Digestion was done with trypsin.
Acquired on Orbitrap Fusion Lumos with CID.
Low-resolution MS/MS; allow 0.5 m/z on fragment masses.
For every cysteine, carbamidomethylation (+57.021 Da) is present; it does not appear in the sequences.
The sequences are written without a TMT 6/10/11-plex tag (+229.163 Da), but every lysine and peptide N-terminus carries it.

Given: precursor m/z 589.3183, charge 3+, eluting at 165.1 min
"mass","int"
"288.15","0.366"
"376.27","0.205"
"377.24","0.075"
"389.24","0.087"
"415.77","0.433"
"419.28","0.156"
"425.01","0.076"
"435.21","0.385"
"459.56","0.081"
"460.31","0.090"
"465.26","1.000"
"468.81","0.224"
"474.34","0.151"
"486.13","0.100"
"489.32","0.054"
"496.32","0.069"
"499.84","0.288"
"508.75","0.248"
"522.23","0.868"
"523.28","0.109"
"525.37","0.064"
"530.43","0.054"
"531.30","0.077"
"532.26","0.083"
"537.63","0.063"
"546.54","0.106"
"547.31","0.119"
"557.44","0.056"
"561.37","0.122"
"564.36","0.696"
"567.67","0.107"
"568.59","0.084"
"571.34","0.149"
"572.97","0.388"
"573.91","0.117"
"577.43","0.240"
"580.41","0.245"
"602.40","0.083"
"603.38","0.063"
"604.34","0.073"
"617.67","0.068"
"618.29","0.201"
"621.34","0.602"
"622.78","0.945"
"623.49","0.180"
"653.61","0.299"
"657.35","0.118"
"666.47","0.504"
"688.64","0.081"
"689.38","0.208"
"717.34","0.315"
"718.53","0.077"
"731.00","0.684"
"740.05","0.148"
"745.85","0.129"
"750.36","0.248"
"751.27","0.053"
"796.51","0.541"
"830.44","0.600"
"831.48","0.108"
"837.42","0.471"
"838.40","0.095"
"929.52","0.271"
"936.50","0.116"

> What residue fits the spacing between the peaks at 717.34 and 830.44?
Gap of 113.10 observed, consistent with residue mass 113.08 for leucine or isoleucine (L/I).

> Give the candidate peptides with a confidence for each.
QMDIIVSEVSM(ox)IR (99%)

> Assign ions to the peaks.
mz,ion
288.15,y2+
419.28,y7++
435.21,y3+
465.26,b6++
468.81,y8++
489.32,b2+
499.84,b7-H2O++
508.75,b7++
522.23,y4+
523.28,y4+ M+1
525.37,y9++
564.36,b8-H2O++
621.34,y5+
622.78,b9++
657.35,b10-H2O++
666.47,b10++
689.38,a4+
717.34,b4+
718.53,b4+ M+1
731.00,b11-H2O++
740.05,b11++
750.36,y6+
751.27,y6+ M+1
796.51,b12++
830.44,b5+
831.48,b5+ M+1
837.42,y7+
838.40,y7+ M+1
929.52,b6+
936.50,y8+

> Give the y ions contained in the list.
y2, y3, y4, y5, y6, y7, y8 and y9.

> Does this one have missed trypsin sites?
None.

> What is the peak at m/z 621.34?
m/z 621.34 is labelled y5+, which refers to the last 5 residues (VSMIR), charge 1+.